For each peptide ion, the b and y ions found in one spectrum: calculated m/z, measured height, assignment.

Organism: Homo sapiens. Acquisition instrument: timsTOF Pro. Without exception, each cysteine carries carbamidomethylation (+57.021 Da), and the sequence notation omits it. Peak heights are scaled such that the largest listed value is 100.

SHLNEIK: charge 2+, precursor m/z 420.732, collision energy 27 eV
BEGIN PEAKS
> 225.0982 ... 90 b2
> 260.1969 ... 66 y2
> 338.1823 ... 100 b3
> 452.2252 ... 21 b4
> 503.2824 ... 26 y4
> 581.2678 ... 70 b5
> 616.3665 ... 48 y5
END PEAKS

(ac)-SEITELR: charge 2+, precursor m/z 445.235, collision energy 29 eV
BEGIN PEAKS
> 288.2030 ... 57 y2
> 372.1765 ... 100 b3
> 417.2456 ... 89 y3
> 631.3774 ... 62 y5
> 760.4199 ... 76 y6
END PEAKS

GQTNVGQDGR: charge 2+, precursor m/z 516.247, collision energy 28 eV
BEGIN PEAKS
> 475.2260 ... 71 y4
> 532.2474 ... 88 y5
> 631.3158 ... 35 y6
> 745.3588 ... 100 y7
> 846.4064 ... 70 y8
> 857.3748 ... 49 b9
END PEAKS

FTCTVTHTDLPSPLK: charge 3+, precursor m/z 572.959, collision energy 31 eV
BEGIN PEAKS
> 249.1234 ... 32 b2
> 260.1969 ... 3 y2
> 357.2496 ... 71 y3
> 409.1540 ... 19 b3
> 435.7502 ... 36 y8++
> 444.2816 ... 50 y4
> 504.2797 ... 40 y9++
> 510.2017 ... 6 b4
> 541.3344 ... 74 y5
> 554.8035 ... 50 y10++
> 604.3377 ... 51 y11++
> 654.4185 ... 33 y6
> 654.8615 ... 67 y12++
> 710.3178 ... 15 b6
> 734.8768 ... 100 y13++
> 769.4454 ... 38 y7
> 785.4007 ... 63 y14++
> 785.8821 ... 37 b14++
> 870.4931 ... 36 y8
> 1007.5520 ... 36 y9
> 1063.4513 ... 16 b9
> 1108.5997 ... 26 y10
> 1176.5354 ... 42 b10
> 1207.6681 ... 16 y11
> 1308.7158 ... 16 y12
> 1360.6202 ... 15 b12
END PEAKS